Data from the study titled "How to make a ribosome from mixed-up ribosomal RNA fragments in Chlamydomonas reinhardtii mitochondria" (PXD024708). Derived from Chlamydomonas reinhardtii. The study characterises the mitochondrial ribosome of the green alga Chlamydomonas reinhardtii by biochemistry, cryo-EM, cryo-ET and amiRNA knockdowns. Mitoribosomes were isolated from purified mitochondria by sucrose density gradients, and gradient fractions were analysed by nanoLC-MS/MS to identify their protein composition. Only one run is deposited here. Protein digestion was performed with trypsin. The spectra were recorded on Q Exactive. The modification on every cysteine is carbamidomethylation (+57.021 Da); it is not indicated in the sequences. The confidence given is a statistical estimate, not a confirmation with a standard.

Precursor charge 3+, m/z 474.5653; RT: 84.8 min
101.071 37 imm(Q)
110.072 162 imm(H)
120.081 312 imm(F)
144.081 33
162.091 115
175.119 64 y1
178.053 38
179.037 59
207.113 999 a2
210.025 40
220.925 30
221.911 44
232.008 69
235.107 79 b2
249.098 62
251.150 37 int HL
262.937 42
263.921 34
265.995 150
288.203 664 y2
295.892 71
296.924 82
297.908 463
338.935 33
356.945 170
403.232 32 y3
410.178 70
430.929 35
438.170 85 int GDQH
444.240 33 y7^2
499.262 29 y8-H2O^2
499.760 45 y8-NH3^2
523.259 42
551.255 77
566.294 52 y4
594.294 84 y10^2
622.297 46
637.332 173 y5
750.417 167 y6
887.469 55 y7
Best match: SFGDQHLAYDLR, probability 0.99
Modified residues: none
Molecular formula: C63H92N18O20
Mass error: +0.4 ppm
Intensity explained: 63%
Cleavages seen: 8 of 11
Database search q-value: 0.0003
Protein match: Uncharacterized protein (CHLRE_12g558000v5, A8JGX6)
Species: Chlamydomonas reinhardtii